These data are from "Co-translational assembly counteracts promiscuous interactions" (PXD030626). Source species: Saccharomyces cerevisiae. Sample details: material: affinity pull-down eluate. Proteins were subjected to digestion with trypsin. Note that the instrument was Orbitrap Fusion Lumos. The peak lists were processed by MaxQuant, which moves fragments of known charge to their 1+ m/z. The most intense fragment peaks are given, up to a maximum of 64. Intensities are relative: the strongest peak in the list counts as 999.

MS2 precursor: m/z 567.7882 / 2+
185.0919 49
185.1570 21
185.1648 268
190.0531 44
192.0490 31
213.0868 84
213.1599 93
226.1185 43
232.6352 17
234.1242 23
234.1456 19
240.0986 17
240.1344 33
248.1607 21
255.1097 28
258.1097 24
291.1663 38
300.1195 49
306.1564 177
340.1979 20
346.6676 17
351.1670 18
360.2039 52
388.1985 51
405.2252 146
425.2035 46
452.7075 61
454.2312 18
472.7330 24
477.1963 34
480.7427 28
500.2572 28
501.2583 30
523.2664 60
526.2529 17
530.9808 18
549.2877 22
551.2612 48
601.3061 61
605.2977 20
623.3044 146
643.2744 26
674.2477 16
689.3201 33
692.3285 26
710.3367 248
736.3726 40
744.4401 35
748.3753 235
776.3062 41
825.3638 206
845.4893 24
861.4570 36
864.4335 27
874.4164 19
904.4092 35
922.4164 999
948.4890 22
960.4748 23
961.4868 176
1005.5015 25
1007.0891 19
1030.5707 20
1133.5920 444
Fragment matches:
- y3 +YDK, 425.2035
- y4 +T, 526.2529
- y5 +P, 623.3044
- y6 +S, 710.3367
- y7 +D, 825.3638
- y8 +P, 922.4164
- b2 +IV, 213.1599
- y5-H2O, 605.2977
- y6-H2O, 692.3285
- y6-H2O(2+), 346.6676
- y8-H2O, 904.4092
- y8-H2O(2+), 452.7075
- a2, 185.1648
- internal-SP, 185.0919
- internal-PD, 213.0868
- internal-PDS, 300.1195
- internal-PTYD, 477.1963
Peptide call: IVPDSPTYDK
Conf.: 0.99
Formula: C51H79N11O18 | Error: +1.2 ppm | Matched intensity: 50% | Neutral mass: 1133.562 Da | Stretches of unproven order: I1-V2, Y8-K10